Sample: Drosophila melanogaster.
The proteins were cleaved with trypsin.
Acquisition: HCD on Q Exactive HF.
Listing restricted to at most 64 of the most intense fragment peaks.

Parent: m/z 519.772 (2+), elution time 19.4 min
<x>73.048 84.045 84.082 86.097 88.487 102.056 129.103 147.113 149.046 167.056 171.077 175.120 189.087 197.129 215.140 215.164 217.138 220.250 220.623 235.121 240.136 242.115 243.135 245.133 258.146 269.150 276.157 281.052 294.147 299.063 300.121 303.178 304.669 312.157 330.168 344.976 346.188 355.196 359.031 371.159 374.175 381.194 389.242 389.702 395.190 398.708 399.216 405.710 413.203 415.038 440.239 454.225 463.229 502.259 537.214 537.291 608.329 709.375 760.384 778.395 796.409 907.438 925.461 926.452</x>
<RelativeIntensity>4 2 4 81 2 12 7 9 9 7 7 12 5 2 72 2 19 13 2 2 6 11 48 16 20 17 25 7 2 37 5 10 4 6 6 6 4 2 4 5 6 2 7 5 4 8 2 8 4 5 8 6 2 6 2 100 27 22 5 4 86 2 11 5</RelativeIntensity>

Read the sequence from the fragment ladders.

Since the precursor at m/z 519.772 has charge 2+, its neutral mass is 1037.529 Da.

y-ion series, C-terminus onward, starting at 19.018 (water plus a proton):
y1 175.120: +156.102 = R
y2 303.178: +128.058 = Q
y3 440.239: +137.061 = H
y4 537.291: +97.052 = P
y5 608.329: +71.038 = A
y6 709.375: +101.046 = T
y7 796.409: +87.034 = S
y8 925.461: +129.052 = E
From the end of the y ladder to the whole peptide (MH+): 113.08 = L/I

From a start of one proton (1.007), the b ions read from the N-terminal end:
b2 243.135: +242.128 = a gap that fits E + L/I, or K + N (order open)
b3 330.168: +87.033 = S
b5 502.259: +172.091 = a gap that fits A + T (order open)

Answer: the peptide is LESTAPHQR, with calculated mass 1037.525 Da. Telling L from I takes more than these masses.

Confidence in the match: confident, 99%
Interpreted peaks: y1+ +R at 175.120; y2+ +Q at 303.178; y3+ +H at 440.239; y4+ +P at 537.291; y4++ at 269.150; y5+ +A at 608.329; y5++ at 304.669; y6+ +T at 709.375; y6++ at 355.196; y7+ +S at 796.409; y7++ at 398.708; y8+ +E at 925.461; y8++ at 463.229; b2+ +LE at 243.135; b3+ +S at 330.168; b5+ +TA at 502.259; y6-H2O++ at 346.188; y7-H2O+ at 778.395; y7-H2O++ at 389.702; y8-H2O+ at 907.438; y8-H2O++ at 454.225; b3-H2O+ at 312.157; b4-H2O+ at 413.203; a2+ at 215.140; int. ST-H2O at 171.077; int. ST at 189.087; int. PH at 235.121; immonium E-H2O at 84.045; immonium L/I at 86.097; immonium E at 102.056